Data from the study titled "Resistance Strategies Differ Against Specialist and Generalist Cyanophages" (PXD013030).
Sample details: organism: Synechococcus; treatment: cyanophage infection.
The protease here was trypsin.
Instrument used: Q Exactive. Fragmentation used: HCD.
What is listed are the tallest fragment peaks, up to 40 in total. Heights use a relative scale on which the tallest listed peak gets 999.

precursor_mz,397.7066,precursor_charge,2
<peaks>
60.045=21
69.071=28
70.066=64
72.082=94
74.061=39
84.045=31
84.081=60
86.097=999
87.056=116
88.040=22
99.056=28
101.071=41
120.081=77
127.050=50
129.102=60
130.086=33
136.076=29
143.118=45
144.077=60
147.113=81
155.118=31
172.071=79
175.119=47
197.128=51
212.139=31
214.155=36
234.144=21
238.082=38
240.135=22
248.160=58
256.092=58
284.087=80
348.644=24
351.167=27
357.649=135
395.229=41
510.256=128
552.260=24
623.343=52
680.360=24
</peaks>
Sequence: [+57.0215]-GGLDFTK
Conf.: fairly high
Mods: carbamidomethylation on the N-terminus; Formula: C35H55N9O12; Calculated monoisotopic mass: 793.3970 Da; Error: +2.0 ppm; Share of listed intensity explained: 65%; Cleavages seen: 6 of 6; Neutral mass: 793.399 Da
Peak identities: {"74.061": "Imm-T", "84.081": "Imm-K-NH3", "86.097": "Imm-L/I", "87.056": "a1", "88.040": "Imm-D", "120.081": "Imm-F", "129.102": "y1-H2O", "130.086": "y1-NH3", "144.077": "a2", "147.113": "y1", "172.071": "b2", "248.160": "y2", "395.229": "y3", "510.256": "y4", "623.343": "y5", "680.360": "y6"}